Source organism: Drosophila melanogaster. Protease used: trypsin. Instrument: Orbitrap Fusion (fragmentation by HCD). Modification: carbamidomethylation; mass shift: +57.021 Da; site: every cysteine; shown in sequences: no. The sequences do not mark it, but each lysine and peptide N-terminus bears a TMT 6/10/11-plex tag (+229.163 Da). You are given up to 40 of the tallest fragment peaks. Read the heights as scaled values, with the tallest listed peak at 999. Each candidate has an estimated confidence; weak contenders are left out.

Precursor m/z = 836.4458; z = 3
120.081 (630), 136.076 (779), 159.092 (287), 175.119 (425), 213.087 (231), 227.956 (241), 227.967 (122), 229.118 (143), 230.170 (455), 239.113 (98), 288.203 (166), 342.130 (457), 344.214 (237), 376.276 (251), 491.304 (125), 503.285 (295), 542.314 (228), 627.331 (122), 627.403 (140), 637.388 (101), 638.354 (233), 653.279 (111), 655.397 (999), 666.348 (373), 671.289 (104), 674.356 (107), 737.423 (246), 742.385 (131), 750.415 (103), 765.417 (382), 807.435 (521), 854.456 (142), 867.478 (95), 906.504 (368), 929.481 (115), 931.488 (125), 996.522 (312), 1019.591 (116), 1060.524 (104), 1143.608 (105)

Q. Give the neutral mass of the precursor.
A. The calculation (m/z − 1.00728) × 3 returns 2506.316 Da.

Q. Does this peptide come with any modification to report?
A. No, nothing to report.

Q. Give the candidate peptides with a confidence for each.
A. NPTIPDELTDYIVGAYVELR, 0.99

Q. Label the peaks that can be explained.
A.
136.076,immonium Y
175.119,y1
213.087,PD internal
229.118,VE internal
230.170,tag ion
288.203,y2
342.130,PDE internal
344.214,b1
542.314,b3
627.403,a4
637.388,b4-H2O
655.397,b4
671.289,PDELTD internal
750.415,y6
807.435,y7
867.478,b6
906.504,y8
996.522,b7
1019.591,y9

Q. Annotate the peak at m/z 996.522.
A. The peak at m/z 996.522 belongs to b7, i.e. the first 7 residues (NPTIPDE), charge 1+.

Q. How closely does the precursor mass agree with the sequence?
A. Calculated m/z 836.4459 implies an error of -0.1 ppm.

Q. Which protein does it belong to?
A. DNA replication licensing factor Mcm7 (Mcm7, Q9XYU0), residues 570 to 589.

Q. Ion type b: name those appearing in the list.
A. b1, b3, b4, b6 and b7.